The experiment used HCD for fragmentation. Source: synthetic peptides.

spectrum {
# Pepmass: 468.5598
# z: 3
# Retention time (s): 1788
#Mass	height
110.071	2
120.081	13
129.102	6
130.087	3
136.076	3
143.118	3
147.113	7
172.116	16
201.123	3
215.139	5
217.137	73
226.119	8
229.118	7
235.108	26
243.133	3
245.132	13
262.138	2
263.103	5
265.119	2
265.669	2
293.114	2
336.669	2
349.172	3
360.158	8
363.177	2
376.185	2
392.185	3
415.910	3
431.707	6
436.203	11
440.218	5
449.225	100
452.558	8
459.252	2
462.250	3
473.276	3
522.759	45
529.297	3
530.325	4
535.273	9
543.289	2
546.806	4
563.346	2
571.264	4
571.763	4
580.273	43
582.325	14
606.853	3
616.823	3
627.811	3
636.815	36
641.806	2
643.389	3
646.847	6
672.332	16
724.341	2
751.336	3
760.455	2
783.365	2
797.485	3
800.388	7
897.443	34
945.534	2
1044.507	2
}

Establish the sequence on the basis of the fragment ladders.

The 3+ precursor at m/z 468.5598 corresponds to a neutral mass of 1402.658 Da.

Beginning at water plus a proton (19.018), read the y ions from the C-terminus:
y1 147.113: +128.095 = K
y2 262.138: +115.025 = D
y3 349.172: +87.034 = S
y4 436.203: +87.031 = S
y5 535.273: +99.070 = V
y6 672.332: +137.059 = H
y7 800.388: +128.056 = Q
y8 897.443: +97.055 = P
y9 1044.507: +147.064 = F
MH+ minus the last y ion: 359.16 = a gap (residues unknown)

Reading from the N-terminal end, the b series starts at a proton (1.007):
b2 245.132: +244.125 = a gap, perhaps F + P, or L/I + M
b3 360.158: +115.026 = D

Partial sequence: [244.125]DFPQHVSSDK.

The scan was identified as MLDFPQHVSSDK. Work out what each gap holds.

Gap 244.125 -> ML (244.125)
Total: 1402.655 Da calculated, 1402.658 Da from the precursor.

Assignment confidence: 0.99
Peak labels:
449.23 → y(8)^2
217.14 → a(2)
522.76 → y(9)^2
580.27 → y(10)^2
636.82 → y(11)^2
897.44 → y(8)
235.11 → int(DF-CO)
672.33 → y(6)
245.13 → b(2)
120.08 → imm. F
436.20 → y(4)
535.27 → y(5)
360.16 → b(3)
226.12 → int(PQ)
147.11 → y(1)
800.39 → y(7)
229.12 → int(LD)
129.10 → y(1)-H2O
263.10 → int(DF)
440.22 → y(8)-H2O^2
571.76 → b(10)^2
571.26 → y(10)-H2O^2
130.09 → y(1)-NH3
201.12 → int(LD-CO)
627.81 → y(11)-H2O^2
349.17 → y(3)
392.19 → y(7)-NH3^2
110.07 → imm. H
376.19 → int(LDF)
336.67 → y(6)^2
262.14 → y(2)
363.18 → int(PQH)
783.37 → y(7)-NH3
1044.51 → y(9)